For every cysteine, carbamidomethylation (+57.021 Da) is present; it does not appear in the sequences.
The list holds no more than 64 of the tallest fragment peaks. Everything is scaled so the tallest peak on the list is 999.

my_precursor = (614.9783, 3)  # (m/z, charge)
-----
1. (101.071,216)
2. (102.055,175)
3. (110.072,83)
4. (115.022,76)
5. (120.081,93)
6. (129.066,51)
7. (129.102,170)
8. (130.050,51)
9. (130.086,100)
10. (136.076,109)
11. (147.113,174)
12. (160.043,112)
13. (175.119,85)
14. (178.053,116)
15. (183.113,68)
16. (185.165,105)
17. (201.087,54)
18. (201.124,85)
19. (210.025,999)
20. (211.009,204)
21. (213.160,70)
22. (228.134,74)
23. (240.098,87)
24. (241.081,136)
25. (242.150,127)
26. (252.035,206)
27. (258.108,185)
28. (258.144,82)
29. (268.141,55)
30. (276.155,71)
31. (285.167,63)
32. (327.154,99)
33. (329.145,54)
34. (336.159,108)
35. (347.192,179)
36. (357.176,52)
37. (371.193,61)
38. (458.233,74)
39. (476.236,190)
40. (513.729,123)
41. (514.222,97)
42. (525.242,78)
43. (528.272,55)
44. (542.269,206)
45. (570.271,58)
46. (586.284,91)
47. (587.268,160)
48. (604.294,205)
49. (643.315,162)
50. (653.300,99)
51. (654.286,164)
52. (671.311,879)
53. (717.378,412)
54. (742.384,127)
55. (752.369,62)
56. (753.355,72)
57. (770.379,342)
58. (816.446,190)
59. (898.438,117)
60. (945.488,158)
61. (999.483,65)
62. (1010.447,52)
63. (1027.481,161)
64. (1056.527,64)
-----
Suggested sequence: QRQEEVQEVLQEAEK
Probability: 99%
Formula: C76H127N23O30 | Calculated mass: 1841.9119 Da | Bonds covered: 12 of 14 | From protein: Uncharacterized protein C6orf163 (C6orf163, Q5TEZ5) | Protein positions: 227-241 | Measured neutral mass: 1841.913 Da | Order not fixed by the main ion series: Q1-R2, Q3-E4
Fragment ions: 101.071: a1, 102.055: E immonium, 129.102: y1-18, 130.086: y1-17, 147.113: y1, 185.165: int. VL-28, 201.087: int. EA, 213.160: int. VL, 228.134: int. VQ, 240.098: int. QE-18, 242.150: int. LQ, 258.108: int. QE, 258.144: y2-18, 268.141: b2-17, 276.155: y2, 285.167: b2, 327.154: b5-18^2, 329.145: int. QEA, 336.159: b5^2, 347.192: y3, 357.176: int. EVQ, 371.193: int. LQE, 476.236: y4, 525.242: b4-17, 528.272: y9-18^2, 542.269: b4, 586.284: y5-18, 587.268: y5-17, 604.294: y5, 643.315: a5, 653.300: b5-18, 654.286: b5-17, 671.311: b5, 717.378: y6, 742.384: a6, 752.369: b6-18, 753.355: b6-17, 770.379: b6, 816.446: y7, 898.438: b7, 945.488: y8, 999.483: a8, 1010.447: b8-17, 1027.481: b8, 1056.527: y9-17

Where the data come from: The sample derives from Homo sapiens. The peptides come from proteins digested with trypsin. These are HCD spectra.